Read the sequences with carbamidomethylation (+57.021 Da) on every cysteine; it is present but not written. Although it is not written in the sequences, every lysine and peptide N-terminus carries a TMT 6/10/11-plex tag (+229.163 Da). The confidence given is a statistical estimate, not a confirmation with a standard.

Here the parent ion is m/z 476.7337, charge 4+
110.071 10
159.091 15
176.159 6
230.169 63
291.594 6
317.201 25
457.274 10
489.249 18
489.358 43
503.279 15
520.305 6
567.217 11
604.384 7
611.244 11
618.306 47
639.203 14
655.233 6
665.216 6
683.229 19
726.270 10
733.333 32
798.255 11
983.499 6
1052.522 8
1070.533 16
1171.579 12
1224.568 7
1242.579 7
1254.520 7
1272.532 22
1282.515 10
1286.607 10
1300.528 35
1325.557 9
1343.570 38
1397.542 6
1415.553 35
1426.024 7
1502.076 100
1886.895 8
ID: unidentified

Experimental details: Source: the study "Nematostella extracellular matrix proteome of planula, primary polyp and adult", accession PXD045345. The sample analysed here came from Nematostella vectensis. The study defines the extracellular matrix proteome (matrisome) of the sea anemone Nematostella vectensis and how it changes across life stages. Decellularized mesoglea from planula larvae (3 dpf), primary polyps (10 dpf) and adults was analysed in biological triplicates by TMT9plex quantitative proteomics with high pH fractionation. Conditions of this sample: material: decellularized mesoglea (extracellular matrix). Enzyme used for proteolysis: trypsin. Which instrument? Q Exactive.